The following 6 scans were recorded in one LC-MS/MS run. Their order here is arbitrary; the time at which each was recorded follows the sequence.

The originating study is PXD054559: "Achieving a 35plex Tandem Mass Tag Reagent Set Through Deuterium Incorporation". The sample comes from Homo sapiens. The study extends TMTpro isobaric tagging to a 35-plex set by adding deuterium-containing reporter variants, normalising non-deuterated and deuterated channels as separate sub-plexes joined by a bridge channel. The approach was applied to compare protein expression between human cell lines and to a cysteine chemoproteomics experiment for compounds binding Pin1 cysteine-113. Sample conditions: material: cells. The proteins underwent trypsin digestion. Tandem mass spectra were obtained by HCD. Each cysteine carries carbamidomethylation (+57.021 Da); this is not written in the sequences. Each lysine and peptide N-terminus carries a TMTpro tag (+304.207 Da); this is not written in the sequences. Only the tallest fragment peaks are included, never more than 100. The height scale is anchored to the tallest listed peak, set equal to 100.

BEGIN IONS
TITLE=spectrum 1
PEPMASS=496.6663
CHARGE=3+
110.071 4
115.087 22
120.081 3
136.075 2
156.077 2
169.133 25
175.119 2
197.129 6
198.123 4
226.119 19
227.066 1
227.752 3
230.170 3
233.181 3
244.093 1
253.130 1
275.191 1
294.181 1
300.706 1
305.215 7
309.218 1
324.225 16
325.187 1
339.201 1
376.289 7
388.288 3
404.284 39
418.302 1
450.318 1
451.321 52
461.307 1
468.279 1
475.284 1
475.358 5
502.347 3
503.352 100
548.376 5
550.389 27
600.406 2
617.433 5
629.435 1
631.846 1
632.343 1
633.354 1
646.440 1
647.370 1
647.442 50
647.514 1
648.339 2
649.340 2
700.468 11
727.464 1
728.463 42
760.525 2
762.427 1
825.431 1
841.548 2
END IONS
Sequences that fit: {"VVPQIPVK": "99%"}
Peaks accounted for:
451.321 y(1)
550.389 y(2)
647.442 y(3)
324.225 y(3)++
760.525 y(4)
404.284 b(1)
503.352 b(2)
600.406 b(3)
728.463 b(4)
841.548 b(5)
629.435 y(3)-H2O
376.289 a(1)
475.358 a(2)
700.468 a(4)
169.133 int VP-CO
197.129 int VP
198.123 int PQ-CO
226.119 int PQ
325.187 int VPQ
339.201 int PQI
305.215 tag ion
tR = 61.2 min

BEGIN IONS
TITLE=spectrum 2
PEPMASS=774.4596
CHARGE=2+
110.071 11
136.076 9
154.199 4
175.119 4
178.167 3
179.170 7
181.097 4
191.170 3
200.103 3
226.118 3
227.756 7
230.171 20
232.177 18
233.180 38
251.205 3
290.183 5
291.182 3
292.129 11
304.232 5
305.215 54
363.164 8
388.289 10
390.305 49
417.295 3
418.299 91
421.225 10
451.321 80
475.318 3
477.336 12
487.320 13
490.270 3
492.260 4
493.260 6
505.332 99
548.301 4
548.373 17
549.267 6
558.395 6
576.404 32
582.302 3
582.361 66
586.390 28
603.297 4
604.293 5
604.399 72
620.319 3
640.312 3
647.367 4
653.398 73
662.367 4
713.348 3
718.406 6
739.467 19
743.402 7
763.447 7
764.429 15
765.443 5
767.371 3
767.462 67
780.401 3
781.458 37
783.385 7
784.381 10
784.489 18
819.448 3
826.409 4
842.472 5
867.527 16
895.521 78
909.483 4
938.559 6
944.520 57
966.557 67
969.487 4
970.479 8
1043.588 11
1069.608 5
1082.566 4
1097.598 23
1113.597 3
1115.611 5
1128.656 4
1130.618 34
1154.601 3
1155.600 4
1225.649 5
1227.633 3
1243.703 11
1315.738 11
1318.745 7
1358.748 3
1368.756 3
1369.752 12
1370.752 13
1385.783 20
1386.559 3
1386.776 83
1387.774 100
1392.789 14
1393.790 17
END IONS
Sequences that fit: {"LSVYQAMK": "99%"}
Peaks accounted for:
451.321 y(1)
582.361 y(2)
653.398 y(3)
781.458 y(4)
944.520 y(5)
1043.588 y(6)
1130.618 y(7)
418.299 b(1)
505.332 b(2)
604.399 b(3)
767.462 b(4)
895.521 b(5)
966.557 b(6)
1097.598 b(7)
763.447 y(4)-H2O
764.429 y(4)-NH3
1113.597 y(7)-NH3
487.320 b(2)-H2O
586.390 b(3)-H2O
390.305 a(1)
477.336 a(2)
576.404 a(3)
739.467 a(4)
867.527 a(5)
938.559 a(6)
1069.608 a(7)
200.103 int QA
292.129 int YQ
363.164 int YQA
136.076 immonium Y
305.215 tag ion
tR = 53.8 min

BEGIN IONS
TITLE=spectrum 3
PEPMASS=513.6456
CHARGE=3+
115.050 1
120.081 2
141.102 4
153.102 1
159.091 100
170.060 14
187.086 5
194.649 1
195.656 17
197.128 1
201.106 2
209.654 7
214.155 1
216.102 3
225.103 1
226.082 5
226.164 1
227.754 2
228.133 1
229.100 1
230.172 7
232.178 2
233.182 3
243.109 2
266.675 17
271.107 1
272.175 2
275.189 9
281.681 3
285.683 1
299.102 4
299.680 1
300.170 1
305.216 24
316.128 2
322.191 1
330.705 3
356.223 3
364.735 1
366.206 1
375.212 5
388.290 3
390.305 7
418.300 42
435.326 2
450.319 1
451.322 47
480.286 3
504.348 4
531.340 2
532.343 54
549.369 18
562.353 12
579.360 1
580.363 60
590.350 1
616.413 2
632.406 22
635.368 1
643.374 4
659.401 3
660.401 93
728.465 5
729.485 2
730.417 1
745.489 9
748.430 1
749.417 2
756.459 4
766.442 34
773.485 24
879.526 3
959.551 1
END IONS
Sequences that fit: {"LNQLWEK": "99%"}
Peaks accounted for:
451.322 y(1)
226.164 y(1)++
580.363 y(2)
766.442 y(3)
879.526 y(4)
418.300 b(1)
532.343 b(2)
660.401 b(3)
773.485 b(4)
562.353 y(2)-H2O
281.681 y(2)-H2O++
748.430 y(3)-H2O
749.417 y(3)-NH3
375.212 y(3)-NH3++
643.374 b(3)-NH3
756.459 b(4)-NH3
390.305 a(1)
504.348 a(2)
632.406 a(3)
745.489 a(4)
243.109 int NQ
272.175 int LW-CO
300.170 int LW
316.128 int WE
159.091 immonium W
305.216 tag ion
tR = 63.7 min

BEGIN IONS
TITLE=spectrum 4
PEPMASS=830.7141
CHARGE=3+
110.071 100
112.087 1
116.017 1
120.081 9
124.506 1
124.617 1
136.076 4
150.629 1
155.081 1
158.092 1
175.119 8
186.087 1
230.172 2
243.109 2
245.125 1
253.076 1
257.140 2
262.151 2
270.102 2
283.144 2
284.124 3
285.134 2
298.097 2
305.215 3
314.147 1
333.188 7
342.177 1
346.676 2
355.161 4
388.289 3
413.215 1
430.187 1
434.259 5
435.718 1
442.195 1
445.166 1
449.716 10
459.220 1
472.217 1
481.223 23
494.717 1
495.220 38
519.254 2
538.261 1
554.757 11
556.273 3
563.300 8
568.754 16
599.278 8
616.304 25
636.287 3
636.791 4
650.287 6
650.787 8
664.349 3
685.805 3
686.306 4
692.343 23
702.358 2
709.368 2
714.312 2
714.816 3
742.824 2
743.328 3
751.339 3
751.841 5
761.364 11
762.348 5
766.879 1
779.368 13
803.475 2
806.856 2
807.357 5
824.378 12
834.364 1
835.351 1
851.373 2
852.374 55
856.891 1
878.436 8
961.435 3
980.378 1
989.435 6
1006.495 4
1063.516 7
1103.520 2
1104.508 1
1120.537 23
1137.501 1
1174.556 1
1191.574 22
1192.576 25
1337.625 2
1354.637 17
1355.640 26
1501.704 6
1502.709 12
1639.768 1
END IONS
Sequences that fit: {"EEECHFYAGGQVYPGEASR": "99%"}
Peaks accounted for:
175.119 y(1)
262.151 y(2)
333.188 y(3)
519.254 y(5)
616.304 y(6)
779.368 y(7)
878.436 y(8)
1006.495 y(9)
1063.516 y(10)
1120.537 y(11)
1191.574 y(12)
1354.637 y(13)
1501.704 y(14)
434.259 b(1)
563.300 b(2)
692.343 b(3)
852.374 b(4)
989.435 b(5)
495.220 b(5)++
568.754 b(6)++
650.287 b(7)++
685.805 b(8)++
714.312 b(9)++
742.824 b(10)++
806.856 b(11)++
158.092 y(1)-NH3
245.125 y(2)-NH3
599.278 y(6)-NH3
761.364 y(7)-H2O
762.348 y(7)-NH3
1103.520 y(11)-NH3
1174.556 y(12)-NH3
1337.625 y(13)-NH3
834.364 b(4)-H2O
664.349 a(3)
824.378 a(4)
961.435 a(5)
155.081 int PG
186.087 int GQ
243.109 int GGQ
257.140 int HF-CO
270.102 int CH-CO
284.124 int PGE
285.134 int HF
298.097 int CH
314.147 int AGGQ
342.177 int GGQV
355.161 int PGEA
442.195 int PGEAS
445.166 int CHF
110.071 immonium H
112.087 immonium R-NH3
120.081 immonium F
136.076 immonium Y
305.215 tag ion
650.787 b(7)++ iso1
686.306 b(8)++ iso1
743.328 b(10)++ iso1
1192.576 y(12) iso1
1355.640 y(13) iso1
tR = 29.2 min

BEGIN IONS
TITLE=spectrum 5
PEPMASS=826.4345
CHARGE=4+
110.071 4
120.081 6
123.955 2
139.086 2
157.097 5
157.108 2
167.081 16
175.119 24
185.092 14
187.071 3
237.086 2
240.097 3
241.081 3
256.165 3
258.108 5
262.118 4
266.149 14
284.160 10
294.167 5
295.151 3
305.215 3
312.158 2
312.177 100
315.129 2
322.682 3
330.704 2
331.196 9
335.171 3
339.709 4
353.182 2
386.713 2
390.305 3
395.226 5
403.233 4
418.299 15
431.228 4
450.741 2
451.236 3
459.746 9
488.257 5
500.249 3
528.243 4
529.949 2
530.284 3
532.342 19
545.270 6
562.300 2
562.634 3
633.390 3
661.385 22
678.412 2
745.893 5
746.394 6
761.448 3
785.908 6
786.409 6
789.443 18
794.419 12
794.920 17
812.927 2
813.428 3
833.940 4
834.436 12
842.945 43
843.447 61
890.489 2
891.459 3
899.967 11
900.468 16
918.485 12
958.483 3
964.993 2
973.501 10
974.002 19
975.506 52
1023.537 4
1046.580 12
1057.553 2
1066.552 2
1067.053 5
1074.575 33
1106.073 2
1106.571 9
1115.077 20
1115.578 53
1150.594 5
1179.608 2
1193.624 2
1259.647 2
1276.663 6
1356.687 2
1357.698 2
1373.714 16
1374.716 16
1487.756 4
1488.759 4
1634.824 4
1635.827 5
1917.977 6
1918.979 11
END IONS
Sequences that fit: {"LNEQEGVPSVFNPPPSRPLQVNTADHR": "99%"}
Peaks accounted for:
175.119 y(1)
312.177 y(2)
1150.594 y(10)
745.893 y(13)++
794.419 y(14)++
529.949 y(14)+++
842.945 y(15)++
562.300 y(15)+++
899.967 y(16)++
973.501 y(17)++
1066.552 y(19)++
1115.077 y(20)++
418.299 b(1)
532.342 b(2)
661.385 b(3)
789.443 b(4)
918.485 b(5)
975.506 b(6)
1074.575 b(7)
157.108 y(1)-H2O
294.167 y(2)-H2O
295.151 y(2)-NH3
785.908 y(14)-NH3++
833.940 y(15)-H2O++
834.436 y(15)-NH3++
891.459 y(16)-NH3++
964.993 y(17)-NH3++
1106.073 y(20)-H2O++
1106.571 y(20)-NH3++
900.468 b(5)-H2O
958.483 b(6)-NH3
1057.553 b(7)-NH3
1487.756 b(11)-NH3
390.305 a(1)
633.390 a(3)
761.448 a(4)
890.489 a(5)
1046.580 a(7)
157.097 int GV
167.081 int PS-H2O
185.092 int PS
187.071 int EG
240.097 int EQ-H2O
258.108 int EQ
262.118 int FN
266.149 int VPS-H2O
284.160 int VPS
315.129 int QEG
431.228 int PSVF
545.270 int PSVFN
110.071 immonium H
120.081 immonium F
305.215 tag ion
530.284 y(14)+++ iso1
562.634 y(15)+++ iso1
746.394 y(13)++ iso1
786.409 y(14)-NH3++ iso1
794.920 y(14)++ iso1
843.447 y(15)++ iso1
974.002 y(17)++ iso1
1067.053 y(19)++ iso1
1115.578 y(20)++ iso1
1488.759 b(11)-NH3 iso1
tR = 57.4 min

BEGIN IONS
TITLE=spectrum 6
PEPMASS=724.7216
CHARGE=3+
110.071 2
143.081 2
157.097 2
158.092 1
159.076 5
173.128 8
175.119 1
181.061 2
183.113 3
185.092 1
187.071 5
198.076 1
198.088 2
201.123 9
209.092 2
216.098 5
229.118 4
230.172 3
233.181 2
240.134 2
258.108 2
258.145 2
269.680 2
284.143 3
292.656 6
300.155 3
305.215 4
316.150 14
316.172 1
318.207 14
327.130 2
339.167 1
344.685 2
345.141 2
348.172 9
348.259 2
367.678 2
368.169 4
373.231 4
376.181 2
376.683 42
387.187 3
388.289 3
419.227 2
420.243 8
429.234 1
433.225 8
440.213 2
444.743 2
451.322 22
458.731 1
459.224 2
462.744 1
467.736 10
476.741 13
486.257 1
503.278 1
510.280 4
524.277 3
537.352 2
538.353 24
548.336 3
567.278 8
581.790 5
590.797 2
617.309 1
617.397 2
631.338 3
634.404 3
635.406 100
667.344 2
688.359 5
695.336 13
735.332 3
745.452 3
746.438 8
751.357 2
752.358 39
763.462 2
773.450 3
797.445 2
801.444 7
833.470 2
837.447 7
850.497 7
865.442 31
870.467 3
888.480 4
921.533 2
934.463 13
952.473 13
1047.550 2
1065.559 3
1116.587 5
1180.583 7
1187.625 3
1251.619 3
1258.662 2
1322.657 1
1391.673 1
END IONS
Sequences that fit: {"DM[+15.9949]QGLSLDAASQPSK": "99%"}
Peaks accounted for:
451.322 y(1)
538.353 y(2)
269.680 y(2)++
635.406 y(3)
318.207 y(3)++
763.462 y(4)
850.497 y(5)
921.533 y(6)
420.243 b(1)
567.278 b(2)
695.336 b(3)
752.358 b(4)
865.442 b(5)
952.473 b(6)
1065.559 b(7)
1180.583 b(8)
1251.619 b(9)
1322.657 b(10)
617.397 y(3)-H2O
745.452 y(4)-H2O
746.438 y(4)-NH3
373.231 y(4)-H2O++
833.470 y(5)-NH3
503.278 b(2)-CH4SO
631.338 b(3)-CH4SO
688.359 b(4)-CH4SO
735.332 b(4)-NH3
801.444 b(5)-CH4SO
888.480 b(6)-CH4SO
934.463 b(6)-H2O
1047.550 b(7)-H2O
1116.587 b(8)-CH4SO
1187.625 b(9)-CH4SO
1258.662 b(10)-CH4SO
1391.673 b(11)-H2O
667.344 a(3)
837.447 a(5)
143.081 int AA
157.097 int PS-CO
159.076 int AS
173.128 int LS-CO
183.113 int LS-H2O
185.092 int PS
187.071 int DA
198.088 int SQ-H2O
201.123 int LS
216.098 int SQ
229.118 int LD
240.134 int GLS-H2O
258.108 int DAA
258.145 int GLS
300.155 int LDA
316.150 int SLD
345.141 int DAAS
387.187 int SLDA
429.234 int LSLD
305.215 tag ion
tR = 39.1 min